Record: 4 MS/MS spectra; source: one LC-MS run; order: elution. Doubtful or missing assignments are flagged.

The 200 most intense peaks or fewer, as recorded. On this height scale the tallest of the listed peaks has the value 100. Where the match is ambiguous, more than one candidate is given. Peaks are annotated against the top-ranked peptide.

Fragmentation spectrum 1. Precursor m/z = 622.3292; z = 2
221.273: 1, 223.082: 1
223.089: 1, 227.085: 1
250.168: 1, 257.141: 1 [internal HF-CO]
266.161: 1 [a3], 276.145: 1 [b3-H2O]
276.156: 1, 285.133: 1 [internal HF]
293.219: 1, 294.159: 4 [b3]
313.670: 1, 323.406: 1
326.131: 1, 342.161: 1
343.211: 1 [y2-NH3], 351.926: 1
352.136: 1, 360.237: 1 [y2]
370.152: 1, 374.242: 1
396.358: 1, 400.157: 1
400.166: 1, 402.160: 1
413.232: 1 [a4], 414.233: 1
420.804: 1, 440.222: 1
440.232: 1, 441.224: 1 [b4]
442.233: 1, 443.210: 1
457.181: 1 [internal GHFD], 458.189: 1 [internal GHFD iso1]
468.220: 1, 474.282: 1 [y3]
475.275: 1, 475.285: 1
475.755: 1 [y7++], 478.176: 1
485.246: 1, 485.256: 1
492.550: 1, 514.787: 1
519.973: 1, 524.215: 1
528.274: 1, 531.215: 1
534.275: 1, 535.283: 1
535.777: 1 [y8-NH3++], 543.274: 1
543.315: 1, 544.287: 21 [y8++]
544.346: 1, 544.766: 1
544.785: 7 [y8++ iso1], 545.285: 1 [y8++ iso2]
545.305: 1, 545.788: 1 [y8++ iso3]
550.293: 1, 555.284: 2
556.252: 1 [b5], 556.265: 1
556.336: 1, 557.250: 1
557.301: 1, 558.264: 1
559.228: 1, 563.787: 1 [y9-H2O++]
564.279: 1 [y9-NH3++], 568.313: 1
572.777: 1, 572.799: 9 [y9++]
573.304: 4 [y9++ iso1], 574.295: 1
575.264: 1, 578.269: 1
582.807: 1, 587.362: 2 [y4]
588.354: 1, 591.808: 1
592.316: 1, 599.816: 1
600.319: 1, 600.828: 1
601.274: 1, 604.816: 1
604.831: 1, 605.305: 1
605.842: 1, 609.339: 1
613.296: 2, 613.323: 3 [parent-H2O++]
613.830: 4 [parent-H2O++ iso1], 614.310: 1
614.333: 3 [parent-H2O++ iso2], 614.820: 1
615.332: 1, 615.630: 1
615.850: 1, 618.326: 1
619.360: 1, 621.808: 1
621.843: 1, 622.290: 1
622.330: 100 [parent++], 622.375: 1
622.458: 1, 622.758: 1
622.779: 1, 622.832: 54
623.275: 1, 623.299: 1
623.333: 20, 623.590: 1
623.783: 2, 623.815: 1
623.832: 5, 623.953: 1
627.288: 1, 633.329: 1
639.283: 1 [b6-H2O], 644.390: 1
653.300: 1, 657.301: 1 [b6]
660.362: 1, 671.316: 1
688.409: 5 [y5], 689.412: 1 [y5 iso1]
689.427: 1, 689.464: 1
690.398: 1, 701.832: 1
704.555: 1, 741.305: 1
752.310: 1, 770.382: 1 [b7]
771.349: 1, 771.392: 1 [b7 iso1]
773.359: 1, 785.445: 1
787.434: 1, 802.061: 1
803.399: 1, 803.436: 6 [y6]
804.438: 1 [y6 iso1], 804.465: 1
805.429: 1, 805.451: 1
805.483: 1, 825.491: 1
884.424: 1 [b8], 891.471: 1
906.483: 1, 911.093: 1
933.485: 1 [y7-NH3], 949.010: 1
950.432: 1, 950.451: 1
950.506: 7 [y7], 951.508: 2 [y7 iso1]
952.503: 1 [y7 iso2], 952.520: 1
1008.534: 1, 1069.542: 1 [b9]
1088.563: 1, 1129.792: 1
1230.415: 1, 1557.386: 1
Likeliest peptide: VGHFDTLNK[+57.0215]R
Match probability: 0.75
Competing matches: other, 0.25

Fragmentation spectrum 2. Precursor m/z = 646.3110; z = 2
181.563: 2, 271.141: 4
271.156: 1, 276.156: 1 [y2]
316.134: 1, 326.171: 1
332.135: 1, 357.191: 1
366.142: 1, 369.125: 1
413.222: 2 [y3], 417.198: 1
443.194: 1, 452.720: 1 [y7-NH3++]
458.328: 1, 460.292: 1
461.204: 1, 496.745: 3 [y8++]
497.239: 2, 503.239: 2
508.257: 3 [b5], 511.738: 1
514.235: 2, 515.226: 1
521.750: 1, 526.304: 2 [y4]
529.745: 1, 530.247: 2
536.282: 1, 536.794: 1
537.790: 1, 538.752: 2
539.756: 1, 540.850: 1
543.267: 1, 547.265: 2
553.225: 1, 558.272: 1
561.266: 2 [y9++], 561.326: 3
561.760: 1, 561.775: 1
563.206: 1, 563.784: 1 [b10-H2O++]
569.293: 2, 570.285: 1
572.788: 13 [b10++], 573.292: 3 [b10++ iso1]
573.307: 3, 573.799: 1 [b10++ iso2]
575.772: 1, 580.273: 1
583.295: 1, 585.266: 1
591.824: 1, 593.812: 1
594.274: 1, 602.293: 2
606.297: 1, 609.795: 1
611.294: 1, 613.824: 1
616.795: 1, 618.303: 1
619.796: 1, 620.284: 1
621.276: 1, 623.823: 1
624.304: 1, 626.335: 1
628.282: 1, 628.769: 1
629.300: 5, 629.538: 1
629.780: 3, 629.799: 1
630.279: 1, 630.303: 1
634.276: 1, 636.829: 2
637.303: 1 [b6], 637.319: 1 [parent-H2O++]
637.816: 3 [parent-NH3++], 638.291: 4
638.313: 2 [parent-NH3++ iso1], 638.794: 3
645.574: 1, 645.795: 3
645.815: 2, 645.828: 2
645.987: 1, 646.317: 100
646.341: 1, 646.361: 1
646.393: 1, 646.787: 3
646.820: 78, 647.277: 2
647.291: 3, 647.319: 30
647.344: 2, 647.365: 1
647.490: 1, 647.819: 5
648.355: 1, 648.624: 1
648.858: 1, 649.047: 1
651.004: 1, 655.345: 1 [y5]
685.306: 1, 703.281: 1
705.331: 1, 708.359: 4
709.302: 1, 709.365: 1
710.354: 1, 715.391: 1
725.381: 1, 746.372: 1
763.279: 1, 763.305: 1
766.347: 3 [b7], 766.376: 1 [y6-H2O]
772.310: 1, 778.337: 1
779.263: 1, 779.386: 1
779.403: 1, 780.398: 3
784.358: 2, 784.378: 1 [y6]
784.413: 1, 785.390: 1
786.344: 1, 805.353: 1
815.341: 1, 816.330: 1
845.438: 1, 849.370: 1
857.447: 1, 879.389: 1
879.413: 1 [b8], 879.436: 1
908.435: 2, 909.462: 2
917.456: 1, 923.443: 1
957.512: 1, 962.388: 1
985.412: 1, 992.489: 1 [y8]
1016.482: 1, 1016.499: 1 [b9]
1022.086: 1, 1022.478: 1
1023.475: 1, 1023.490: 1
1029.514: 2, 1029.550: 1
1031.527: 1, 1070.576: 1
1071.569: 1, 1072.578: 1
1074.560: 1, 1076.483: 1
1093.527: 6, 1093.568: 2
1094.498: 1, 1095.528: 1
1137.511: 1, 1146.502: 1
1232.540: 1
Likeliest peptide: GLEAHEEIHKE
Match probability: 0.90
Competing matches: -

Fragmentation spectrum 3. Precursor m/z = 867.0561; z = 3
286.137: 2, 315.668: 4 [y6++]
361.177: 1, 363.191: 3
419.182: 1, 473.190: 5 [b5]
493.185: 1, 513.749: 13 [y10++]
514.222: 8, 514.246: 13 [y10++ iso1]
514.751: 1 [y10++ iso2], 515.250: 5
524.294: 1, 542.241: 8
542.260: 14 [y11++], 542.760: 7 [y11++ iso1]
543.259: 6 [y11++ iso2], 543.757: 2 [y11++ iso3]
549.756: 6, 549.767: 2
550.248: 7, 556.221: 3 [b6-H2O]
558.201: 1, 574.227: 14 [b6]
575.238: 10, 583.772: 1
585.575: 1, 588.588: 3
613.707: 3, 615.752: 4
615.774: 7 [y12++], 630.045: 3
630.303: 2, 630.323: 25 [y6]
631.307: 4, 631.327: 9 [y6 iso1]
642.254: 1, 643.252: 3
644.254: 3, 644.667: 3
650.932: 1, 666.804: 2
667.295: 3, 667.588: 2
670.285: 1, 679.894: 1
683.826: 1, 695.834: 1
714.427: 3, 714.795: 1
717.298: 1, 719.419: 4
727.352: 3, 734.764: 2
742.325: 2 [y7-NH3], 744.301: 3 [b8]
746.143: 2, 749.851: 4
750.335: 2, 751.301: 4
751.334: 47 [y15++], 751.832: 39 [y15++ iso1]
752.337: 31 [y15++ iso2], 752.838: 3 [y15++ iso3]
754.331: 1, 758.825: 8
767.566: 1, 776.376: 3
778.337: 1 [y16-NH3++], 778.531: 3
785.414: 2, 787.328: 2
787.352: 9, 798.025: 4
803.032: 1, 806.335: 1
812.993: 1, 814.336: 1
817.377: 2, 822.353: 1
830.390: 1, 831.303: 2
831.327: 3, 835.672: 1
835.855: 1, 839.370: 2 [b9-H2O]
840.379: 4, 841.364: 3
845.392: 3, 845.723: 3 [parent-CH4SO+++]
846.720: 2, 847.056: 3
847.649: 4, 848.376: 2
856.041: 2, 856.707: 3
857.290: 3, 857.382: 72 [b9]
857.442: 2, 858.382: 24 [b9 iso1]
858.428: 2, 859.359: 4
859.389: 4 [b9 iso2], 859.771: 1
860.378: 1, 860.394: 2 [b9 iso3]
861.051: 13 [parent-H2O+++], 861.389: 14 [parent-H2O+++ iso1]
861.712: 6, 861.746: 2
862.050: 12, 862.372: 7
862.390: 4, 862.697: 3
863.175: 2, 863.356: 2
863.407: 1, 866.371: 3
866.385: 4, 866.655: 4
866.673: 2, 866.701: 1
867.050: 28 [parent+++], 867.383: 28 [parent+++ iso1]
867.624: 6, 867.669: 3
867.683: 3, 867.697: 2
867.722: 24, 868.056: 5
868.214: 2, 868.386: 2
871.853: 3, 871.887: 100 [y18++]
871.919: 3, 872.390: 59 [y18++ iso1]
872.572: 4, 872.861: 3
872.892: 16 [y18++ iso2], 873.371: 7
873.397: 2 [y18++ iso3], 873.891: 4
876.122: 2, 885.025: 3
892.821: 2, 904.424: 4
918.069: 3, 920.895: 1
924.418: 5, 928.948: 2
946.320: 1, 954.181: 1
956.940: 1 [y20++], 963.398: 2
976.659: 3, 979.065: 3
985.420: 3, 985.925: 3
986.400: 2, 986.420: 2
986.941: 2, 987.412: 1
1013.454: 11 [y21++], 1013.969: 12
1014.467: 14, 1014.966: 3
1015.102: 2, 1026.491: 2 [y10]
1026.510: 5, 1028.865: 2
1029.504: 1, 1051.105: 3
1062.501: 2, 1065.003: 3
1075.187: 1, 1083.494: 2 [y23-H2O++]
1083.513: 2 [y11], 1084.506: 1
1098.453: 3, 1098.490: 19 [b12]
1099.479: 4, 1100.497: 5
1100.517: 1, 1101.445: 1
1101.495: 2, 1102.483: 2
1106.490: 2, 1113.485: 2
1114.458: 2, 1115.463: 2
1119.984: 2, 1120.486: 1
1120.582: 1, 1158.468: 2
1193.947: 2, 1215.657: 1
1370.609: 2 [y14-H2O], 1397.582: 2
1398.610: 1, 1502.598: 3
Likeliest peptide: NGPM[+15.9949]GTP[+15.9949]GIP[+15.9949]GAP[+15.9949]GTM[+15.9949]GPP[+15.9949]GEP[+15.9949]GVEGR
Match probability: 0.35
Competing matches: other, 0.65

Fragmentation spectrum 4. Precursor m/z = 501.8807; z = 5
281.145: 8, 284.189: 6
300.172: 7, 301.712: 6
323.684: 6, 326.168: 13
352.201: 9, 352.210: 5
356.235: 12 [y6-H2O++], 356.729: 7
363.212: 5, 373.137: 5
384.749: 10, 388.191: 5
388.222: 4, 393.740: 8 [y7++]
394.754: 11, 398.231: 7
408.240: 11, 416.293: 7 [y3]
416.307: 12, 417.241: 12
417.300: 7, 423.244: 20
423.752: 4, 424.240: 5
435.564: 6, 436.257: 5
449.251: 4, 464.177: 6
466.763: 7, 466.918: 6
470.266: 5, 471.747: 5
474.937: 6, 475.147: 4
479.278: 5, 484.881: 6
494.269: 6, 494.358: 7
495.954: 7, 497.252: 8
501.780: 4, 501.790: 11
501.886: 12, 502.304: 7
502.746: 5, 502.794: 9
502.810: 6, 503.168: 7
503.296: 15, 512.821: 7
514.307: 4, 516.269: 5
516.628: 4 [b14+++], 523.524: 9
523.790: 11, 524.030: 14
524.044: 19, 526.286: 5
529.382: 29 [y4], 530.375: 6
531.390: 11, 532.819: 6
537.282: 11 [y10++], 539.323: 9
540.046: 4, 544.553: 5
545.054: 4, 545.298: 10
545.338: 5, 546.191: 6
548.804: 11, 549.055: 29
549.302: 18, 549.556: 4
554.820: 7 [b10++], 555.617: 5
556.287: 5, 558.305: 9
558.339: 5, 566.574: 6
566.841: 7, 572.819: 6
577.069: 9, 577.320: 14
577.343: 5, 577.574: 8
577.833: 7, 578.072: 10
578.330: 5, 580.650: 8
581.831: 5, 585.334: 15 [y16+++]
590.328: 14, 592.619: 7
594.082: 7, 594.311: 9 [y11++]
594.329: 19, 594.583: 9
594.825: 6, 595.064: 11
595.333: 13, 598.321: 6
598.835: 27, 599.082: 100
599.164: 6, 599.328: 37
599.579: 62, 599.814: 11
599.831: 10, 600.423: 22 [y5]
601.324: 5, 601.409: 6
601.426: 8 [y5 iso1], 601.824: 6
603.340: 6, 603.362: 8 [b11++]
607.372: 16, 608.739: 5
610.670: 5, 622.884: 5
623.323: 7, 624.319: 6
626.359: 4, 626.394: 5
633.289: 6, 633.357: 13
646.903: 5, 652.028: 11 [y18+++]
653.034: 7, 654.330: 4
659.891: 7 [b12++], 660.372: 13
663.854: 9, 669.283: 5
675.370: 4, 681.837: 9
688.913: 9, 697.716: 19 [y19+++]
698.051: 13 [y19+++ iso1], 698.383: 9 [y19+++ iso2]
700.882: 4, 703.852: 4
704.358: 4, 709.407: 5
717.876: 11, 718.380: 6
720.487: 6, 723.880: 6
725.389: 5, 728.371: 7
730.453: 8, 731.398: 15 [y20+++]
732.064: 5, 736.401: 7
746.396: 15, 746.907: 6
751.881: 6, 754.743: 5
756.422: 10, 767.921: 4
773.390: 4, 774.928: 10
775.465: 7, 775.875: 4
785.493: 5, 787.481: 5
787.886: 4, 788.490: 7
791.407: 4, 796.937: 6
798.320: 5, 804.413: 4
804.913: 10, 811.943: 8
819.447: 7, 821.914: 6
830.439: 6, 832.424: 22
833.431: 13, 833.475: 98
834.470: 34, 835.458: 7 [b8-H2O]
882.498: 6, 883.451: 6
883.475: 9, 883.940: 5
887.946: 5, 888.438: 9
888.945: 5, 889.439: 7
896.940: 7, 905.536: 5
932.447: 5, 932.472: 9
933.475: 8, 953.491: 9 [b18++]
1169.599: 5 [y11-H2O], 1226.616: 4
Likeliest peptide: ISLTHSLTRVPINDGN[+0.9840]GEAILKR
Match probability: 0.80
Competing matches: ISLTHSLTRVPIN[+0.9840]DGNGEAILKR, 0.10
Localization is not certain.

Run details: Organism: Bos taurus. Conditions of this sample: material: feces; setting: rewilded free-ranging herd, forest and coastal foraging; extract: microbial cell protein, in-gel tryptic digest. Peptides were produced with trypsin as the protease. The measurements were made on timsTOF Pro.